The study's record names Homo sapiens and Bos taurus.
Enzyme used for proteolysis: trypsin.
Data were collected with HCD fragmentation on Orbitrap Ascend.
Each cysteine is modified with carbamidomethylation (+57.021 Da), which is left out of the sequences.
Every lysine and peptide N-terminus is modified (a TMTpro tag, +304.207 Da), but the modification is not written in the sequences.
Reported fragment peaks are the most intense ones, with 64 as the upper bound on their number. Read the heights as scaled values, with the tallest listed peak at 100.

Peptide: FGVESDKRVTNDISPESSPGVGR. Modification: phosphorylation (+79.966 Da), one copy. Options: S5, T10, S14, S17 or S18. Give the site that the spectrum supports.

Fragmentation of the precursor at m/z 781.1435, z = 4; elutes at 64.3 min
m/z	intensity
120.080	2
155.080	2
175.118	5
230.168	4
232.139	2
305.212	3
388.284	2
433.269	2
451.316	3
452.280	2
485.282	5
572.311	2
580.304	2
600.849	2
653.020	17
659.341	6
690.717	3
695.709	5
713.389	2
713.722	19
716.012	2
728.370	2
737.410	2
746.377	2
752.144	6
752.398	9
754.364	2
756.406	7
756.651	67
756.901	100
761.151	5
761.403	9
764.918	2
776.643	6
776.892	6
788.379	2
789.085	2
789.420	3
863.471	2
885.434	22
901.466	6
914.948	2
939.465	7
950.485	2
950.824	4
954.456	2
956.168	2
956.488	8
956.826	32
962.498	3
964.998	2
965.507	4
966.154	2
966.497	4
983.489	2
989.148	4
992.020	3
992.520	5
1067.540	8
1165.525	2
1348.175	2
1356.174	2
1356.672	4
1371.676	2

The modified residue is S14: FGVESDKRVTNDIS[Phospho]PESSPGVGR. S14, not S17, is consistent with y7 at 659.341, y8 at 788.379 and y9 at 885.434. The site that agrees with b12^3 at 653.020, b13^3 at 690.717 and y11 at 1165.525 is S14 and not T10. Compatible with y7 at 659.341, y8 at 788.379 and y9 at 885.434: S14. Not compatible: S18.

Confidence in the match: near certain, 99%
Fragment matches:
120.080,immonium F
175.118,y1
232.139,y2
305.212,tag ion
452.280,b1
485.282,y5
572.311,y6
653.020,b12^3
659.341,y7
690.717,b13^3
728.370,y17^3
737.410,b4
746.377,b14^3
756.651,prec-H3PO4^4
756.901,prec-H3PO4^4 13C
776.643,prec-H2O^4
776.892,prec-NH3^4
788.379,y8
885.434,y9
939.465,b6
954.456,y10-H3PO4
1067.540,y11-H3PO4
1165.525,y11